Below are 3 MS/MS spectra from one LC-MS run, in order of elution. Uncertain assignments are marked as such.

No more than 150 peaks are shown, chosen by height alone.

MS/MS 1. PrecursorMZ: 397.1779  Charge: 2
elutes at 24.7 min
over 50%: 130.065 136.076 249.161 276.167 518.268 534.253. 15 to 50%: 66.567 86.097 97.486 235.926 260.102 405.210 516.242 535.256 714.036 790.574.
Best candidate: SGNETER picked at isotope +1
Estimated confidence: 70%
Not ruled out: another sequence or form - 30%
Interpreted peaks: 405.210 is y3 | 516.242 is y4-H2O | 534.253 is y4 | 535.256 is y4 13C

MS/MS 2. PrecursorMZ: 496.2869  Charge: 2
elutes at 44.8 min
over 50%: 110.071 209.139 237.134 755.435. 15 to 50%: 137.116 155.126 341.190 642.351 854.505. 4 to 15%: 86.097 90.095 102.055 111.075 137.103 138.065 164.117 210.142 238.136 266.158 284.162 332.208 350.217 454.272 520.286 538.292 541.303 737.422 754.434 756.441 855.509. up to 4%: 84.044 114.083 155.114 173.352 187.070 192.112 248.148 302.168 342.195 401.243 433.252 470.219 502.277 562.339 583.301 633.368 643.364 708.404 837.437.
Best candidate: unassigned

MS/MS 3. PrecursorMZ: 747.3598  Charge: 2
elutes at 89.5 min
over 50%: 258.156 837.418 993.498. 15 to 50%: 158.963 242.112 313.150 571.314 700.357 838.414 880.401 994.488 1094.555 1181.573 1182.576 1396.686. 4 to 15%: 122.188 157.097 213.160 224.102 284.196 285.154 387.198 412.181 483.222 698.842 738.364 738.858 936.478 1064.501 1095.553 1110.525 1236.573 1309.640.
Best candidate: SSHSTRKSSSSDAR picked at isotope +1
Estimated confidence: 70%
Not ruled out: another sequence or form - 30%
Interpreted peaks: 837.418 is y8 | 838.414 is y8 13C | 993.498 is y9 | 1094.555 is y10 | 1095.553 is y10 13C | 1181.573 is y11 | 1182.576 is y11 13C

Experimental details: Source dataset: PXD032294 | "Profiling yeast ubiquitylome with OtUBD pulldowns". Organism: Saccharomyces cerevisiae. Sample conditions: material: whole cell lysate, affinity pulldown eluate; medium: YPD; time: mid-exponential phase. Proteolysis was carried out with trypsin. Data acquired on Q Exactive.